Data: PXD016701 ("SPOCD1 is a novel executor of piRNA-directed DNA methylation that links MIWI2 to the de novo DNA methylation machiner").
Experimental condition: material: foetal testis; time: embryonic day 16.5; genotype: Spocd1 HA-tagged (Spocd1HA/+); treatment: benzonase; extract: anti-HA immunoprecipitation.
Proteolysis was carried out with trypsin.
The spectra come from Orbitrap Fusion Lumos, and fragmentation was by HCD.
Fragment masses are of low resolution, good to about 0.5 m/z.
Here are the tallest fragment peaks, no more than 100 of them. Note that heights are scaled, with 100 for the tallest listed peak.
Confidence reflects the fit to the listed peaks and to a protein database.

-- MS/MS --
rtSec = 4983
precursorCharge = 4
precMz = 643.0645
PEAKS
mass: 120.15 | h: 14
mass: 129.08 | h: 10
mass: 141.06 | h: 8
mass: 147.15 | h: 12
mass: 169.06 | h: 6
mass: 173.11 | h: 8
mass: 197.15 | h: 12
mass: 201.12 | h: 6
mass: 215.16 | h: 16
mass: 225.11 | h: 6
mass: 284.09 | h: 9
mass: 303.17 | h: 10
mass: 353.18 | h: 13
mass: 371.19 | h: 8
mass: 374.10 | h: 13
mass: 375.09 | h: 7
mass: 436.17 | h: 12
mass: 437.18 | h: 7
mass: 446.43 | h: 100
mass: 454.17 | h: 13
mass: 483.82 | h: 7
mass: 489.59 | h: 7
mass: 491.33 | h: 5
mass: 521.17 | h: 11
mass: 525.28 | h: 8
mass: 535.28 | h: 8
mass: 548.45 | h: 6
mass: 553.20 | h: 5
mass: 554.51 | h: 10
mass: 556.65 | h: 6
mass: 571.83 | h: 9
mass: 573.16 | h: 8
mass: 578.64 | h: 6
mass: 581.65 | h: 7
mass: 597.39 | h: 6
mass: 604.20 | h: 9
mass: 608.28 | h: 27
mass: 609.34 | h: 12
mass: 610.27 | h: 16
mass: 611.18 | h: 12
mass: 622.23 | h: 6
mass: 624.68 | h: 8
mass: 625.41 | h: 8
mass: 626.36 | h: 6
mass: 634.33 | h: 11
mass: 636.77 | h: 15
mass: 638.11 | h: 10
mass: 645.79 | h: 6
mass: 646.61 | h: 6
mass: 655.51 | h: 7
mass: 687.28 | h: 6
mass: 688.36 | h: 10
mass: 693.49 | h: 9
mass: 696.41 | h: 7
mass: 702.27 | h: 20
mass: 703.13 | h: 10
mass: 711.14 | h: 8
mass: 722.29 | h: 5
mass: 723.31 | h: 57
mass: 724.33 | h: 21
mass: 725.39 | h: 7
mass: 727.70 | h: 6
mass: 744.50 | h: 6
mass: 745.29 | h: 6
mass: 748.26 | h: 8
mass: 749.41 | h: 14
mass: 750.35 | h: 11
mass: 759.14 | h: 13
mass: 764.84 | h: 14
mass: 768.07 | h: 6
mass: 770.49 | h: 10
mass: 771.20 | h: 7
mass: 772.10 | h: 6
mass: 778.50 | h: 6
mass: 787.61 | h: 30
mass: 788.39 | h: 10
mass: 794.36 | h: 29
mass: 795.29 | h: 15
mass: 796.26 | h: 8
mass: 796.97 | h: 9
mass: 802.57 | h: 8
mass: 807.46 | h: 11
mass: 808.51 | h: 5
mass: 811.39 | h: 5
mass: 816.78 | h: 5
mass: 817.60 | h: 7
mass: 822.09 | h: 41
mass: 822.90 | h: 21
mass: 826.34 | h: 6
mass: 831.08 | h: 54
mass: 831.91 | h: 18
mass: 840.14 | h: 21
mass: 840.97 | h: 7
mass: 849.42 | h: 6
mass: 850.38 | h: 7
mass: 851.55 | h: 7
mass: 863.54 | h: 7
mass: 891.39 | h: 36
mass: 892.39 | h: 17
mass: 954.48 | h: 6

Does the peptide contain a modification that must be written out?
Yes (carbamidomethylation on C12).

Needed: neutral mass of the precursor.
Neutral mass = 4 × (m/z − 1.00728) = 2568.229 Da.

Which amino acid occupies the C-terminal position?
Lysine, written K.

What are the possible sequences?
ELQTVSEHIHSC(cam)LGSPADSFAGVK (99%)

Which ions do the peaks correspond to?
120.15 (immonium F), 129.08 (y1-H2O), 147.15 (y1), 215.16 (a2), 225.11 (b2-H2O), 303.17 (y3), 371.19 (b3), 374.10 (y4), 446.43 (y9 2+), 454.17 (b4-H2O), 521.17 (y5), 553.20 (b5-H2O), 608.28 (y6), 609.34 (y6 M+1), 702.27 (b12-H2O 2+), 723.31 (y7), 724.33 (y7 M+1), 794.36 (y8), 795.29 (y8 M+1), 831.08 (b15-H2O 2+), 840.14 (b15 2+), 891.39 (y9), 892.39 (y9 M+1)

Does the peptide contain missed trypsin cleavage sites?
Count: 0.

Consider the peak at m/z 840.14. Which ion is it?
m/z 840.14 is labelled b15 2+, which refers to the first 15 residues (ELQTVSEHIHSCLGS), charge 2+.